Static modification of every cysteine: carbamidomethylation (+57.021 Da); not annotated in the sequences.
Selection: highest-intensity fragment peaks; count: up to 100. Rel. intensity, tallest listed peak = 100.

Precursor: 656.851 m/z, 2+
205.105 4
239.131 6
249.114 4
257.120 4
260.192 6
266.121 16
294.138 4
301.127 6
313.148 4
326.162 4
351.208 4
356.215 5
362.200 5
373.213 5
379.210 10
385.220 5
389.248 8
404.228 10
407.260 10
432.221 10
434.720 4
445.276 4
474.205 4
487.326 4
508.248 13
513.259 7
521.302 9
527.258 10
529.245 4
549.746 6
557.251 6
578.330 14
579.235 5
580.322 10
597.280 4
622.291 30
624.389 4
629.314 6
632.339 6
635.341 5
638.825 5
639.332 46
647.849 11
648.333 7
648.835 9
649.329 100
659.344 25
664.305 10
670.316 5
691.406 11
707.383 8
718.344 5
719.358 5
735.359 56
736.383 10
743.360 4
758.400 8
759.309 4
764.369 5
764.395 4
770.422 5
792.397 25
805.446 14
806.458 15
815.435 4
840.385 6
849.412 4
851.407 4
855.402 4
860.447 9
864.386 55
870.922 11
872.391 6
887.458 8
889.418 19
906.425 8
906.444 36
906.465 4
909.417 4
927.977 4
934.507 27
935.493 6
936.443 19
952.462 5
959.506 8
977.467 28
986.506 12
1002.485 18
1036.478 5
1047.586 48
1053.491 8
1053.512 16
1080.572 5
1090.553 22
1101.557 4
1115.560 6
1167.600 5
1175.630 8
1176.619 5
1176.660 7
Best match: HQLENIGNFIK 99%
PTMs: none
Molecular formula: C59H93N17O17
Explained intensity: 33%
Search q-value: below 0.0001
From protein: Calponin-1 (CNN1, P51911)
Protein positions: 83-93
Species: Homo sapiens
Measured neutral mass: 1311.687 Da
Cleavage: one end was not made by the enzyme
Order not fixed by the main ion series: I10-K11
Marked peaks:
y(2)	260.192
b(2)	266.121
a(3)	351.208
b(3)	379.210
y(3)	407.260
internal IGNF	432.221
b(4)	508.248
y(4)	521.302
b(9)++	527.258
y(5)	578.330
b(5)	622.291
precursor-H2O++	647.849
precursor-NH3++	648.333
precursor-NH3++ M+1	648.835
y(6)	691.406
b(6)-NH3	718.344
b(7)	792.397
y(7)	805.446
b(8)-NH3	889.418
b(8)	906.444
y(8)	934.507
b(9)-NH3	1036.478
y(9)	1047.586
b(9)	1053.512
y(10)	1175.630

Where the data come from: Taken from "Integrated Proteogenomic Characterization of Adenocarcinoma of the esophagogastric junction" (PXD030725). Source organism: Homo sapiens. Experimental condition: material: esophagogastric junction tissue. Peptides were generated by digestion with trypsin. Acquisition was done on autoflex.